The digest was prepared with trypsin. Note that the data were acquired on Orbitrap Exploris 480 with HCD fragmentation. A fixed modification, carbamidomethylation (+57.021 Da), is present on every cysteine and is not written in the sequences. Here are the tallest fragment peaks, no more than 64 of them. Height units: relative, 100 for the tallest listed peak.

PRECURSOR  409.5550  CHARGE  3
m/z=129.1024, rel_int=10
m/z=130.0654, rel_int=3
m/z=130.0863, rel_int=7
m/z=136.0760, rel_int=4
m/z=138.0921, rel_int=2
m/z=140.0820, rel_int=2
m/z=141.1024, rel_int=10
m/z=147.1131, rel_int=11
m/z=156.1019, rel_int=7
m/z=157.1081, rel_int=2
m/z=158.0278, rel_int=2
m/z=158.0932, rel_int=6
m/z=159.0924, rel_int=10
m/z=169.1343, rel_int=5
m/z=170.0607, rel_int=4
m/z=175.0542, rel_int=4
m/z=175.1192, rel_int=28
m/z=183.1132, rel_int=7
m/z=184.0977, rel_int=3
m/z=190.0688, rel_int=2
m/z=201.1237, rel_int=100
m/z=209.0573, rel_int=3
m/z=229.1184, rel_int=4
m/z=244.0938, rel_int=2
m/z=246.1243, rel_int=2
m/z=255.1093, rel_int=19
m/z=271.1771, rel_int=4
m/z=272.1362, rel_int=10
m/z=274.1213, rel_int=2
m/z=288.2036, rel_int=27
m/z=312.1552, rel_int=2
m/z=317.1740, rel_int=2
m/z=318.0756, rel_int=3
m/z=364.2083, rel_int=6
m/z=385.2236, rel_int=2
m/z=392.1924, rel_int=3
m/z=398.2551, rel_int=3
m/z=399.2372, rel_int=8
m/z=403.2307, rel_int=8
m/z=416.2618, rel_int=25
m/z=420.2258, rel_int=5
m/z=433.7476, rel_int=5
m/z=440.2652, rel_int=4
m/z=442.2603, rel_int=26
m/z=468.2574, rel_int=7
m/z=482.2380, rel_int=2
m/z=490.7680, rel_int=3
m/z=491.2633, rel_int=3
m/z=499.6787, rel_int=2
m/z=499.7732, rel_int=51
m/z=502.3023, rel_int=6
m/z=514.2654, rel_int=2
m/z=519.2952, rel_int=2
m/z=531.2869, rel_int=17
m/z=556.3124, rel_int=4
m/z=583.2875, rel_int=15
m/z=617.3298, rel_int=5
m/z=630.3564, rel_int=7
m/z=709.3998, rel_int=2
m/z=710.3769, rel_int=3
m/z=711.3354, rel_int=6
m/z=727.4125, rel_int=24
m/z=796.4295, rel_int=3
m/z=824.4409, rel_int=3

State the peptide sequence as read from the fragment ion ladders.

Precursor m/z 409.5550, charge 3+, neutral mass 1225.643 Da.

y series (read from the C-terminus; start 19.018, water plus a proton):
y1 175.1192: +156.1014 = R
y2 288.2036: +113.0844 = L/I
y3 416.2618: +128.0582 = Q
y4 531.2869: +115.0251 = D
y5 630.3564: +99.0695 = V
y6 727.4125: +97.0561 = P
Remainder from the last y ion to MH+: 499.24 = a gap, not read here

Sequence with mass gaps: {499.24}PVDQLR. Leu and Ile weigh the same, so both are written L.

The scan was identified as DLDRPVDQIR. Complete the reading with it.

499.24 Da is DLDR, whose residues add up to 499.239.
Whole peptide: calculated 1225.641 Da, measured 1225.643.

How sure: high, 99%
Fragment ions:
157.1081: y1-H2O
158.0932: y1-NH3
175.1192: y1
201.1237: a2
229.1184: b2
244.0938: internal DQ
271.1771: y2-NH3
272.1362: internal DR
288.2036: y2
312.1552: internal PVD
364.2083: y6++
399.2372: y3-NH3
416.2618: y3
433.7476: y7-NH3++
442.2603: y7++
468.2574: internal DRPV
482.2380: b4-H2O
490.7680: y8-H2O++
491.2633: y8-NH3++
499.7732: y8++
514.2654: y4-NH3
531.2869: y4
556.3124: y9++
630.3564: y5
709.3998: y6-H2O
710.3769: y6-NH3
727.4125: y6